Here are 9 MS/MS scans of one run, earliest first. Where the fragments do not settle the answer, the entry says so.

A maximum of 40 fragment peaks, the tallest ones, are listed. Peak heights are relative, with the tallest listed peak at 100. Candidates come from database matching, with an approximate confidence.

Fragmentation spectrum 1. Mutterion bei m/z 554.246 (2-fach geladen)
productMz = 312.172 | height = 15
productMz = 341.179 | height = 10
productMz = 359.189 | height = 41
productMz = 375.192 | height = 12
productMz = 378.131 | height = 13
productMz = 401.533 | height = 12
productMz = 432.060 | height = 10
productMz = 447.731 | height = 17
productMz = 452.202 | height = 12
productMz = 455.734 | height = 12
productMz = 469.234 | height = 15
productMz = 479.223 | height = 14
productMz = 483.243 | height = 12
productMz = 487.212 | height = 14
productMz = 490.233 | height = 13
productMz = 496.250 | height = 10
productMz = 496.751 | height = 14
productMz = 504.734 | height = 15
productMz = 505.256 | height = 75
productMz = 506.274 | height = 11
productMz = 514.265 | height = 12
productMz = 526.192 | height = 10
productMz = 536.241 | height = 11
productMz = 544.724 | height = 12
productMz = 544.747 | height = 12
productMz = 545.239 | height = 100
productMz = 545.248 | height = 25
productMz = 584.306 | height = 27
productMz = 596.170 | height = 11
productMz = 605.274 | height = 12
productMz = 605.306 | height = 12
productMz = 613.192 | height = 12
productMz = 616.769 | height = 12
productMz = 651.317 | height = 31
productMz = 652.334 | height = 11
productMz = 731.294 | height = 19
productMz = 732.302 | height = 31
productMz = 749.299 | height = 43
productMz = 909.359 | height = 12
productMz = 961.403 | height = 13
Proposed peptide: unassigned
Observed mass: 1106.477 Da

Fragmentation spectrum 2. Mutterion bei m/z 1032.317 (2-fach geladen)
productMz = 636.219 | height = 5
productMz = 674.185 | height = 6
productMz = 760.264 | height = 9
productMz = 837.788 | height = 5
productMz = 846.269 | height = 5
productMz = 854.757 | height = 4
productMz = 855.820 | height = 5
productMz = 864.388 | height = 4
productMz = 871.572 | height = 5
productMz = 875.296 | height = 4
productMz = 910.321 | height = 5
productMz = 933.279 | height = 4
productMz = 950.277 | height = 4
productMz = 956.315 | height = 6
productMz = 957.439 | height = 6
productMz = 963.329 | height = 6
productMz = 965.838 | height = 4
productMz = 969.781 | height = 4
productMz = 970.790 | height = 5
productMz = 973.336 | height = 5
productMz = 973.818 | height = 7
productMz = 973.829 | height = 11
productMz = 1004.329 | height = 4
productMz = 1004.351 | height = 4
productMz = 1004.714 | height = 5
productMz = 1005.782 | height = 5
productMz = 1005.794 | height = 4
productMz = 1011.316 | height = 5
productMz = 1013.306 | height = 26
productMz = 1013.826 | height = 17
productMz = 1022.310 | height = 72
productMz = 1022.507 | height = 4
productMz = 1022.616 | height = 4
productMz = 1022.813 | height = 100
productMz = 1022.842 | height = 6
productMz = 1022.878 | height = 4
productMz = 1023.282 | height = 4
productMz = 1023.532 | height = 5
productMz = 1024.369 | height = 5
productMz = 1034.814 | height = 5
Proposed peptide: QDC(cam)S(ph)NGC(cam)SAEC(cam)TGEGGS(ph)K [0.25]; QDC(cam)SNGC(cam)S(ph)AEC(cam)TGEGGS(ph)K [0.20]; QDC(cam)S(ph)NGC(cam)SAEC(cam)T(ph)GEGGSK [0.05]
Observed mass: 2062.619 Da
Annotation (top candidate): [(1004.329, "y9"), (875.296, "y8")]

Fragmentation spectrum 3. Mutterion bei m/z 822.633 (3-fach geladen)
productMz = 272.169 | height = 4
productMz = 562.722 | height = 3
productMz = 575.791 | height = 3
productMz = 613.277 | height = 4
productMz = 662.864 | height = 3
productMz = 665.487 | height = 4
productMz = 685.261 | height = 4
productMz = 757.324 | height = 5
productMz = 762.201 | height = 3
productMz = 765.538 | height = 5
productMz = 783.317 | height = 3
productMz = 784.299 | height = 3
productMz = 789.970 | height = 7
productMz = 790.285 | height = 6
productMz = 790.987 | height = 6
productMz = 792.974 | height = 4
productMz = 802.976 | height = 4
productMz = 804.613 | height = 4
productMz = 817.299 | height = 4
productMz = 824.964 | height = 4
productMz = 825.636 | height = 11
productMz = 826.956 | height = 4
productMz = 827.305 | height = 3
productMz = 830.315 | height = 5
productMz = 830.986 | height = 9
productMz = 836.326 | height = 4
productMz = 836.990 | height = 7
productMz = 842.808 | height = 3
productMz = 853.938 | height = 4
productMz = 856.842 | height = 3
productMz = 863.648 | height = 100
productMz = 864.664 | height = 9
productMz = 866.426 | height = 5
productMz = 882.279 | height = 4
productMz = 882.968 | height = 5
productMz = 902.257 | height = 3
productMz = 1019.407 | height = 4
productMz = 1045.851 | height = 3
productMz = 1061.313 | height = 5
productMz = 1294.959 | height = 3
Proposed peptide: DS(ph)GVDTC(cam)SSTTLNEEHSHS(ph)DK [0.15]; DS(ph)GVDTC(cam)SSTTLNEEHS(ph)HSDK [0.10]; DSGVDTC(cam)S(ph)STTLNEEHSHS(ph)DK [0.05]; DSGVDT(ph)C(cam)SSTTLNEEHSHS(ph)DK [0.05]
Observed mass: 2464.877 Da
Annotation (top candidate): [(789.970, "precursor-H3PO4+++"), (790.285, "y6"), (902.257, "b8")]

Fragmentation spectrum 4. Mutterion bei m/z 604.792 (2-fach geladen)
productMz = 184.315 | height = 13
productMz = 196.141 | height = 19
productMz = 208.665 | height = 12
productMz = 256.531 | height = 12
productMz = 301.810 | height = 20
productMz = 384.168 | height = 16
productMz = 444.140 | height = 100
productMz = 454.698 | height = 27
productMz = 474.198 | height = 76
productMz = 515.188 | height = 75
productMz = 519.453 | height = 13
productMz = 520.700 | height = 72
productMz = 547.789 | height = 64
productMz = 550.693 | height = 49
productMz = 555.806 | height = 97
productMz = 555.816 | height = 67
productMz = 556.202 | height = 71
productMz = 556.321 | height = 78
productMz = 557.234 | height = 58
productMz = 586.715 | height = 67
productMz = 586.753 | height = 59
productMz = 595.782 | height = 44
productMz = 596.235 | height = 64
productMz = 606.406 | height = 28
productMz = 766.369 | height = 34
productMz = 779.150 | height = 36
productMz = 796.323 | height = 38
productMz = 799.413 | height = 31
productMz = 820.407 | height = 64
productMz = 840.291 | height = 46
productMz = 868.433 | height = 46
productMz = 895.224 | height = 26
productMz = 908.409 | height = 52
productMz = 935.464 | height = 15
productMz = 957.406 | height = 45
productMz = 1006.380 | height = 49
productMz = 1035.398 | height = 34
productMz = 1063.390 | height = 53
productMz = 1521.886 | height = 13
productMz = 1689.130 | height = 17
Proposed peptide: LC(cam)EAFDAQVR [0.40]
Observed mass: 1207.569 Da
Annotation: [(474.198, "b4"), (595.782, "precursor-H2O++"), (935.464, "y8")]

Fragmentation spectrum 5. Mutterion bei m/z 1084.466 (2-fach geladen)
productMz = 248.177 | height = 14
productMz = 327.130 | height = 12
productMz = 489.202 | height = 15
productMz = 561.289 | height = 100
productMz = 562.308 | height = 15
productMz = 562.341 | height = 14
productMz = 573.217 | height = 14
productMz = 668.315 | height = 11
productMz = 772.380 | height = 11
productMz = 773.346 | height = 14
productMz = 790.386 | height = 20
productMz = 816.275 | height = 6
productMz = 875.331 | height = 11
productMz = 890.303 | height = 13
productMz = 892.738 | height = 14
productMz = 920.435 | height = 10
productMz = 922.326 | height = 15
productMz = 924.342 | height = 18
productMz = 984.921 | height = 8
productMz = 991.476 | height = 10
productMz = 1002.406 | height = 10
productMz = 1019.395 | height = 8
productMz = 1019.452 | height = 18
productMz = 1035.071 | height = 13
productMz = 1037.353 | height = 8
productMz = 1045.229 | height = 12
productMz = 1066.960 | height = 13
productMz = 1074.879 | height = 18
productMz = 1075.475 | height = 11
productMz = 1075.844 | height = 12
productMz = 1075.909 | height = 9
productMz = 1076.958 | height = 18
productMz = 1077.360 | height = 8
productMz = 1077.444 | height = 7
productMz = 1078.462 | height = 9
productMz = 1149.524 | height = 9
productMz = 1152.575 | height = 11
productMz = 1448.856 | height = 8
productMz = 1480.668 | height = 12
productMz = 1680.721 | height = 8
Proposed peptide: EPGEPGVLDGPTLPC(cam)C(cam)Y(ph)AR [0.30]; FC(cam)WPPFDQKS(ph)DTEFRK [0.15]
Observed mass: 2166.917 Da
Annotation (top candidate): [(1075.475, "precursor-H2O++"), (1149.524, "b12"), (1019.395, "y7")]

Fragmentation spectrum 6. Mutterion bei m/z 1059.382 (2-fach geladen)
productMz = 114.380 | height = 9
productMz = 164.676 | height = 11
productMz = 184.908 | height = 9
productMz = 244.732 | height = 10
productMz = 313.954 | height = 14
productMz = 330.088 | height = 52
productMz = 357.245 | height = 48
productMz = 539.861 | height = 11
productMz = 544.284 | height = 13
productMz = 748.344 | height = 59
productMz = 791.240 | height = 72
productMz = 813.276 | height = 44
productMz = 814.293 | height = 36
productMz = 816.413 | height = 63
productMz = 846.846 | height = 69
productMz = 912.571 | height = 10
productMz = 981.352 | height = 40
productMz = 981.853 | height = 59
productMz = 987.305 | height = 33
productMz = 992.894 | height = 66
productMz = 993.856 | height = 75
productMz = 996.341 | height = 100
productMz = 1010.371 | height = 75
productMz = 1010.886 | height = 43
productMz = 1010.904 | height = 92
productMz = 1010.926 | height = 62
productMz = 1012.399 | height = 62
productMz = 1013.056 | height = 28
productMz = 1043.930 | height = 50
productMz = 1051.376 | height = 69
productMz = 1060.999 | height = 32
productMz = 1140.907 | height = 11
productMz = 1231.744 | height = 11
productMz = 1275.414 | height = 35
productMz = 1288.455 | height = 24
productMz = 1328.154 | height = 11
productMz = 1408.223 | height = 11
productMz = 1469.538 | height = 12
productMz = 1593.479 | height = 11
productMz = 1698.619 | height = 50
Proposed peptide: no confident match
Observed mass: 2116.749 Da

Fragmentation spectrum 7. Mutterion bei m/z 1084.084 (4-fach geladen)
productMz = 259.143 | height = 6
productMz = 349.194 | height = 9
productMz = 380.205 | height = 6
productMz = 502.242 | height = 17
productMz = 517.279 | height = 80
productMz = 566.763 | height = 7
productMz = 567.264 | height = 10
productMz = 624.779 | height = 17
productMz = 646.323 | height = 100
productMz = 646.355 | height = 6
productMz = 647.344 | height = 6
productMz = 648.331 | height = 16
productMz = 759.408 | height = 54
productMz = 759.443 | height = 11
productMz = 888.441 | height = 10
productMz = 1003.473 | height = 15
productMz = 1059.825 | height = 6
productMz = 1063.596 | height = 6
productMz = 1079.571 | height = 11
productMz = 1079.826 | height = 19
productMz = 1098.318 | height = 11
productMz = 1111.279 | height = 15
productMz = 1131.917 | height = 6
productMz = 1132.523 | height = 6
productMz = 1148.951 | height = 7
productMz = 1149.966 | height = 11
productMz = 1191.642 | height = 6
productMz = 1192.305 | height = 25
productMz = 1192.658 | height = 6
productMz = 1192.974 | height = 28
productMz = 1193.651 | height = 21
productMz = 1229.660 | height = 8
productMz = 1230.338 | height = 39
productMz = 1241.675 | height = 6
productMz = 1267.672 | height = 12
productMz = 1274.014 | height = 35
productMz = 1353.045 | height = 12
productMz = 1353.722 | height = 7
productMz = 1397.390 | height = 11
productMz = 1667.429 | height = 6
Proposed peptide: no peptide assigned
Observed mass: 4332.307 Da

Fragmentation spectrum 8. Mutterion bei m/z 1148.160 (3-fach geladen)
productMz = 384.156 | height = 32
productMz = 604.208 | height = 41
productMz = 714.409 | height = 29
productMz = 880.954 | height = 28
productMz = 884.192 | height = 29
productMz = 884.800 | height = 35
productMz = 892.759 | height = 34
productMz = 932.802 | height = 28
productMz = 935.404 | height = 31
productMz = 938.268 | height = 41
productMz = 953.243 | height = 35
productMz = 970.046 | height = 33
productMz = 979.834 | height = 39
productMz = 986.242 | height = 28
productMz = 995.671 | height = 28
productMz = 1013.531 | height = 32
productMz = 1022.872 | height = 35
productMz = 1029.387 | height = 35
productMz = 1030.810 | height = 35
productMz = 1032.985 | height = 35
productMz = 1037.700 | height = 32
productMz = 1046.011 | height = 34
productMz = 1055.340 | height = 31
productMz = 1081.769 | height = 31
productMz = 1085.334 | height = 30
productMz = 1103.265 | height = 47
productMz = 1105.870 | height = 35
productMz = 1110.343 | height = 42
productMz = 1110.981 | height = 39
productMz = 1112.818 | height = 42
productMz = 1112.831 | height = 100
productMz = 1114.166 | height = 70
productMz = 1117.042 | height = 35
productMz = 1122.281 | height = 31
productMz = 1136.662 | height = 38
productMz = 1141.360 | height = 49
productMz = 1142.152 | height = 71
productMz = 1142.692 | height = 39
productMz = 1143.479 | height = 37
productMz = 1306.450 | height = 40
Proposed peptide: unassigned
Observed mass: 3441.458 Da

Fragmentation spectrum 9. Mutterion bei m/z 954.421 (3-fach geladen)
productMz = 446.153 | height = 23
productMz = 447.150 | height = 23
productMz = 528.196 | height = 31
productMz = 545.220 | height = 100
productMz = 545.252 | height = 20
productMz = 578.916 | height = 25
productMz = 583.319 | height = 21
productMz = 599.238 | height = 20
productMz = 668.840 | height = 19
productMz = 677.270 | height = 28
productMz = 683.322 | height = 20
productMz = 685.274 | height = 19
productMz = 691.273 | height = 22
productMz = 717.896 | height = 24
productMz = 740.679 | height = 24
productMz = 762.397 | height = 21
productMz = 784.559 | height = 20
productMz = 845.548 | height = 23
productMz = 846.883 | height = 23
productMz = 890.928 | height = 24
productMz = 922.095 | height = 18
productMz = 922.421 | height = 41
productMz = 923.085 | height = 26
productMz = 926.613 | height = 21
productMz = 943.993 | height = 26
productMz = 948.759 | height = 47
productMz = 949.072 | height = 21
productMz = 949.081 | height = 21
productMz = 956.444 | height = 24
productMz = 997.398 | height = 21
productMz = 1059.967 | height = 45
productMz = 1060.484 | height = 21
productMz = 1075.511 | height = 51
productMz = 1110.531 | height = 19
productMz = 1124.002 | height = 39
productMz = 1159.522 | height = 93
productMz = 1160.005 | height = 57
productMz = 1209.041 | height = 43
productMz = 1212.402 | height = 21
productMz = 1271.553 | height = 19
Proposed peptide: not identified
Observed mass: 2860.241 Da

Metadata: Species of origin: Homo sapiens. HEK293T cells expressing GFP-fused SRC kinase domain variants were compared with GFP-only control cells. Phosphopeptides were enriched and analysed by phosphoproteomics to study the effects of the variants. Recorded for this sample: strain: HEK293T; material: cell lysate; extract: TiO2 phosphopeptide enrichment. The proteins underwent trypsin digestion.